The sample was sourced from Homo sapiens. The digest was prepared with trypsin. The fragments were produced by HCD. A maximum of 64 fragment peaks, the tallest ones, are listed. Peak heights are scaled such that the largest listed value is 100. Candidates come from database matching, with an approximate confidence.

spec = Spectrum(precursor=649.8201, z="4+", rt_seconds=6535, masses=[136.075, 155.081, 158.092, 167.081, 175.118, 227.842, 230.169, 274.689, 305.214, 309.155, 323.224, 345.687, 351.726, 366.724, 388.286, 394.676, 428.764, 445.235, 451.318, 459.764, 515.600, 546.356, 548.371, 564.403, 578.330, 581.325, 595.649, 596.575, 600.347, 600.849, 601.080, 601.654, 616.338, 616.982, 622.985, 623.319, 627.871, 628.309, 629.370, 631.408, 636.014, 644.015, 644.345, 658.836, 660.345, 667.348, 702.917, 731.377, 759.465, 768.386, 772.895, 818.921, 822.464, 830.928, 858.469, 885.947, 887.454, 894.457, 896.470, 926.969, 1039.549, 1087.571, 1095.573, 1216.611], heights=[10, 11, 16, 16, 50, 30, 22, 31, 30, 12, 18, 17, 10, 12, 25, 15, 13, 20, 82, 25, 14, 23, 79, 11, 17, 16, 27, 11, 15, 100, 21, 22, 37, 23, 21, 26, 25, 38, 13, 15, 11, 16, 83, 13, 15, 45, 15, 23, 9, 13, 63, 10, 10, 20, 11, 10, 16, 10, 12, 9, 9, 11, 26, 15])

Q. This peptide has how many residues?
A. Peptide length = 16 residues.

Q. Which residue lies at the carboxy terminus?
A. Lysine [K].

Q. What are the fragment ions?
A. y2^2 = 274.689 | cleaved tag = 305.214 | y4-98^2 = 351.726 | y6-98^2 = 428.764 | b8^3 = 445.235 | y1 = 451.318 | b4^2 = 459.764 | y2 = 548.371 | y3-98 = 631.408 | b8-17^2 = 658.836 | b8^2 = 667.348 | b9^2 = 731.377 | y5-98 = 759.465 | b10-98^2 = 772.895

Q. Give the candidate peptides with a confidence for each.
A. (tmtpro)-RRWDQTADQT(ph)PGAT(ph)PK(tmtpro)
Assignment confidence: near certain
Probably mixed in: (tmtpro)-RRDELSEEINNLR (3+, m/z 650.02): y1 = 175.118 | y5 = 629.370 | y7 = 887.454 | y9 = 1087.571 | y10 = 1216.611